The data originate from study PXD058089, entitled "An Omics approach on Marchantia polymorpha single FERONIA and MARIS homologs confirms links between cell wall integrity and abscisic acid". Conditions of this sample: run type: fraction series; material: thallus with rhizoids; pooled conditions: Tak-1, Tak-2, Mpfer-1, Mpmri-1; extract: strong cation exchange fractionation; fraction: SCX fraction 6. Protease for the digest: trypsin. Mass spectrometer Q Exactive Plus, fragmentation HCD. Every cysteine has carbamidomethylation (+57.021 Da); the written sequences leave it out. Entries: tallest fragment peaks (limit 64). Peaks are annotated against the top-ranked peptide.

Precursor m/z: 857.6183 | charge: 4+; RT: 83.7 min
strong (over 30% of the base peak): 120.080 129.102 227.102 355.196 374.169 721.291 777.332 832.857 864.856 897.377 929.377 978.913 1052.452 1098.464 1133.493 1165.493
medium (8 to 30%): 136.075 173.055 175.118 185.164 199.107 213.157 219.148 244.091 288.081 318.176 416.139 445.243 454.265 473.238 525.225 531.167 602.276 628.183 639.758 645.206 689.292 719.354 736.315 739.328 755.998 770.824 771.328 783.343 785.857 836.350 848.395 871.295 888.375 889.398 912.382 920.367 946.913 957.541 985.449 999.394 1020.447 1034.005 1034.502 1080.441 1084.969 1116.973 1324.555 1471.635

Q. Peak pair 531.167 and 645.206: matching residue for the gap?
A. The gap comes to 114.039. The residue that fits is asparagine (N), residue mass 114.043.

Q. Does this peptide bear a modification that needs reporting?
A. Modified: yes (oxidation on M26 and oxidation on M27).

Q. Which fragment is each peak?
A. 1098.464 b(10); 227.102 internal PE; 929.377 y(16)^2; 864.856 y(15)^2; 1165.493 y(20)^2; 832.857 y(15)-CH4SO^2; 777.332 y(20)^3; 897.377 y(16)-CH4SO^2; 120.080 immonium F; 374.169 internal PEF; 721.291 y(12)^2; 355.196 internal PEK; 978.913 y(17)^2; 1133.493 y(20)-CH4SO^2; 1052.452 y(18)^2; 771.328 y(13)^2 13C; 1020.447 y(18)-CH4SO^2; 770.824 y(13)^2; 199.107 internal PE-CO; 454.265 internal PEKV; 645.206 b(6); 999.394 b(9); 783.343 y(7); 871.295 b(8); 1080.441 b(10)-H2O; 946.913 y(17)-CH4SO^2; 920.367 y(16)-H2O^2; 1324.555 b(12); 836.350 y(14)^2; 736.315 b(13)^2; 473.238 internal VPEF; 689.292 y(12)-CH4SO^2; 602.276 internal PEFVE; 288.081 b(3); 1084.969 y(19)-CH4SO^2; 244.091 internal DQ; 628.183 b(6)-NH3; 1116.973 y(19)^2; 525.225 y(9)^2; 531.167 b(5); 639.758 y(11)^2; 985.449 y(9)-CH4SO; 912.382 y(8); 848.395 y(8)-CH4SO; 136.075 immonium Y; 173.055 b(2); 175.118 y(1); 785.857 b(14)^2; 1471.635 b(13); 416.139 b(4)

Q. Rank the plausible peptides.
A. DGDQDNPEKVPEFVEGMVYNDHEGVM[+15.9949]M[+15.9949]TGR, 99%

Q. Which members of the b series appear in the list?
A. b2, b3, b4, b5, b6, b8, b9, b10, b12, b13 and b14.

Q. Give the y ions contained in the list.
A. y1, y7, y8, y9, y11, y12, y13, y14, y15, y16, y17, y18, y19 and y20.

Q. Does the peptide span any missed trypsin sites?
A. 1; cleavage was missed after K9.